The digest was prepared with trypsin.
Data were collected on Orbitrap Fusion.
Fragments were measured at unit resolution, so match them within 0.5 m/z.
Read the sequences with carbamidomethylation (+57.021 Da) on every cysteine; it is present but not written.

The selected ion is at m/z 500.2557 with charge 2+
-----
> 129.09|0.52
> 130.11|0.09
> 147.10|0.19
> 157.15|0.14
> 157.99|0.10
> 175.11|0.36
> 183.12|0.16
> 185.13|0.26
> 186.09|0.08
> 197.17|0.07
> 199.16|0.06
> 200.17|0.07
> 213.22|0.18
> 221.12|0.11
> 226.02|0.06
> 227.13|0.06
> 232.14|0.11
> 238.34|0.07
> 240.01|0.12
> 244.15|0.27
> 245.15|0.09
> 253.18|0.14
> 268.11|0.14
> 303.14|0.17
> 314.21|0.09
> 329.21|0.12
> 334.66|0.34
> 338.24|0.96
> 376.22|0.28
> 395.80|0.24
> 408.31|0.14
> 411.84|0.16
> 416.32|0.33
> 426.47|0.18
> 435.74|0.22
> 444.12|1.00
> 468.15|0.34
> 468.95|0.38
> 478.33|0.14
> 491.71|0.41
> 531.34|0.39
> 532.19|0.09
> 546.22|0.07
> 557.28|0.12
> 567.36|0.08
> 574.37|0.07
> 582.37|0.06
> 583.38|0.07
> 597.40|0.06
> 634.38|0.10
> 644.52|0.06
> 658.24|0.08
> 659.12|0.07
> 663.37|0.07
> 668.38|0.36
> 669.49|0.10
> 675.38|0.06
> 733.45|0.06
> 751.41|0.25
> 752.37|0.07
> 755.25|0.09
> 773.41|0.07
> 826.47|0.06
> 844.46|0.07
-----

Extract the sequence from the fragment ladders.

Neutral precursor mass: 998.497 Da, from m/z 500.2557 at charge 2+.

y ladder, read from the C-terminal end, beginning with water plus a proton (19.018):
y1 175.11: +156.09 = R
y2 232.14: +57.03 = G
y3 303.14: +71.00 = A
y4 416.32: +113.18 = L/I
y5 531.34: +115.02 = D
y6 668.38: +137.04 = H
Step from the final y ion to the whole peptide (MH+): 331.12 = an unread stretch

Result: <gap 331.12>HDLAGR, incomplete where a mass is shown. L is written for L/I.

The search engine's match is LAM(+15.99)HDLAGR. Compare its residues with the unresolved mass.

The gap of 331.12 is LAM(+15.99), calculated 331.157.
Whole peptide: calculated 998.497 Da, measured 998.497.

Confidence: firm, 99%
Explained peaks:
ion	m/z
a2+ or y1-H2O+	157.15
y1+	175.11
b2+	185.13
y2+	232.14
y3+	303.14
b3-H2O+	314.21
y6++	334.66
y7++	408.31
y4+	416.32
y8++	444.12
precursor-H2O++	491.71
y5+	531.34
y5+ isotope	532.19
y6+	668.38
y6+ isotope	669.49